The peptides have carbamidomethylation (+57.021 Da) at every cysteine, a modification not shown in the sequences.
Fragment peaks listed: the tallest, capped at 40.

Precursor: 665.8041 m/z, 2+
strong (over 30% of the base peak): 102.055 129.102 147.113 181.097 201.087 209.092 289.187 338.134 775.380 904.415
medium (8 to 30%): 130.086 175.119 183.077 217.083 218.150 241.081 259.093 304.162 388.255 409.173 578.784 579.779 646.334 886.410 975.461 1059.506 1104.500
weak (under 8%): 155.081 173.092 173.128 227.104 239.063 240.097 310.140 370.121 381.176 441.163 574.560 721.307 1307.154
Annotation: 147.113 y1; 218.150 y2; 289.187 y3; 388.255 y4; 646.334 y6; 775.380 y7; 904.415 y8; 975.461 y9; 1104.500 y10; 227.104 b2; 129.102 y1-H2O; 130.086 y1-NH3; 886.410 y8-H2O; 209.092 b2-H2O; 338.134 b3-H2O; 409.173 b4-H2O; 102.055 a1; 173.092 EA-CO internal; 183.077 EA-H2O internal; 201.087 EA internal; 241.081 EE-H2O internal; 259.093 EE internal
Peptide call: EPEAEEEEVAAK (confident)
Precursor mass error: +0.0 ppm
Intensity explained: 80%
Protein match: Neurofilament medium polypeptide (NEFM, P07197)
Observed mass: 1329.594 Da
Residues the ladder does not order: E1-P2

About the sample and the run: This sample is of Homo sapiens origin. Experimental condition: run type: fraction series; material: post-mortem brain tissue; clinical group: dementia; fraction: ERLIC fraction 19. Peptide fragmentation: HCD.